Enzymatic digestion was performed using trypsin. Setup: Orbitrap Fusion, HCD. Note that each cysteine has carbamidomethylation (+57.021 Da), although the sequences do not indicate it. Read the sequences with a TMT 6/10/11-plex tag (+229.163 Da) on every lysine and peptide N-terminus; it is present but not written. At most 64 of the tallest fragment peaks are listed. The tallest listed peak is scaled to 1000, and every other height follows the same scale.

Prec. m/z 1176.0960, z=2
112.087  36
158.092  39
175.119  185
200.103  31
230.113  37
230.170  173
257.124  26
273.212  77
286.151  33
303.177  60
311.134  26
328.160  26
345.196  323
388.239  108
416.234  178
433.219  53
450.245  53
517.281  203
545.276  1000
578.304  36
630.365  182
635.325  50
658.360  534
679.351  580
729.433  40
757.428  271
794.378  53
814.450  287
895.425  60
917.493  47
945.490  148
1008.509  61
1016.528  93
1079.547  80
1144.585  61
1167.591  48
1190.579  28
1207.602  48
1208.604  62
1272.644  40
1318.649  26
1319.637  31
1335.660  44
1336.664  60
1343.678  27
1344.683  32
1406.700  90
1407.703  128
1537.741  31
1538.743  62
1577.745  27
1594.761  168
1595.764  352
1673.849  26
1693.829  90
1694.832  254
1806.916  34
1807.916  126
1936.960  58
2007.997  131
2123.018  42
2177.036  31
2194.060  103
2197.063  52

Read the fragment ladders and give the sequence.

The neutral mass is 2350.177 Da for the 2+ precursor at m/z 1176.0960.

y series, read from the C-terminus, beginning at water plus a proton (19.018):
y1 175.119: +156.101 = R
y? 303.177: +128.058 = a gap that fits Q, or A + G (order open)
y? 450.245: +147.068 = F
y? 578.304: +128.059 = Q
y? 679.351: +101.047 = T
y? 794.378: +115.027 = D
y? 895.425: +101.047 = T
y? 1008.509: +113.084 = L/I
y? 1079.547: +71.038 = A
y? 1207.602: +128.055 = Q
y? 1335.660: +128.058 = Q
y? 1406.700: +71.040 = A
y? 1537.741: +131.041 = M
y? 1594.761: +57.020 = G
y? 1693.829: +99.068 = V
y? 1806.916: +113.087 = L/I
MH+ exceeds the last y ion by 544.27, corresponding to a gap that fits E + W, after taking off the terminal +229.16 (order open)

For the b series, read from the N-terminus and start from a proton (1.007):
b1 345.196: +344.189 = D with the terminal +229.16
b2 416.234: +71.038 = A
b3 545.276: +129.042 = E
b4 658.360: +113.084 = L/I
b5 757.428: +99.068 = V
b6 814.450: +57.022 = G
b7 945.490: +131.040 = M
b8 1016.528: +71.038 = A
b9 1144.585: +128.057 = Q
b10 1272.644: +128.059 = Q
b11 1343.678: +71.034 = A

These singly charged ions give only part of the sequence: DAELVGMAQQALTDTQF[128.058 Da]R. L = Leu or Ile.

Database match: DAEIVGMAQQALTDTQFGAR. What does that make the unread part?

The gap of 128.058 is GA, calculated 128.059.
Peptide mass: 2350.179 Da (calculated).

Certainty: 0.99
Fragment ions: 112.087 is imm R-NH3, 158.092 is y1-NH3, 175.119 is y1, 200.103 is internal-AQ, 230.113 is internal-TQ, 230.170 is whole tag, 257.124 is internal-QQ, 286.151 is y3-NH3, 303.177 is y3, 328.160 is internal-AQQ, 345.196 is b1, 388.239 is a2, 416.234 is b2, 433.219 is y4-NH3, 450.245 is y4, 517.281 is a3, 545.276 is b3, 578.304 is y5, 630.365 is a4, 658.360 is b4, 679.351 is y6, 729.433 is a5, 757.428 is b5, 794.378 is y7, 814.450 is b6, 895.425 is y8, 917.493 is a7, 945.490 is b7, 1008.509 is y9, 1016.528 is b8, 1079.547 is y10, 1144.585 is b9, 1167.591 is precursor-NH3++, 1190.579 is y11-NH3, 1207.602 is y11, 1208.604 is y11 13C, 1272.644 is b10, 1335.660 is y12, 1336.664 is y12 13C, 1343.678 is b11, 1344.683 is b11 13C, 1406.700 is y13, 1407.703 is y13 13C, 1537.741 is y14, 1577.745 is y15-NH3, 1594.761 is y15, 1693.829 is y16, 1806.916 is y17